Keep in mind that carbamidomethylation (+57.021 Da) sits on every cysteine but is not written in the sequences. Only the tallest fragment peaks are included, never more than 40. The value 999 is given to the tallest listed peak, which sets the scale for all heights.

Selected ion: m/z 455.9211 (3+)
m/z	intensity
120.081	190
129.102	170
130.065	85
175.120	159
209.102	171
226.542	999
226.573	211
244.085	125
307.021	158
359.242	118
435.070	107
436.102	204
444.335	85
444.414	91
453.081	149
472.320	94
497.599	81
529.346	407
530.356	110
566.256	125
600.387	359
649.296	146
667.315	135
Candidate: AHEIDTVAGLLAR (confident)
Calculated monoisotopic mass: 1364.7412 Da | Error: +0.2 ppm | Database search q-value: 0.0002 | Protein match: Uncharacterized protein (FOMPIDRAFT_97285, S8ECV4) | Position in protein: 900-912 | Neutral mass: 1364.741 Da | Order taken from the database: A1-H2, E3-D5, L11-A12
Fragment annotation: 175.120 -> y1; 359.242 -> y3; 472.320 -> y4; 529.346 -> y5; 600.387 -> y6; 209.102 -> b2; 566.256 -> b5; 667.315 -> b6; 649.296 -> b6-H2O

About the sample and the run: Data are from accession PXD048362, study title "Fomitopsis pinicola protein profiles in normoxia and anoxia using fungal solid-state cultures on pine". Material from Fomitopsis pinicola was analysed. The digestion used trypsin. Instrument = Orbitrap Exploris 480.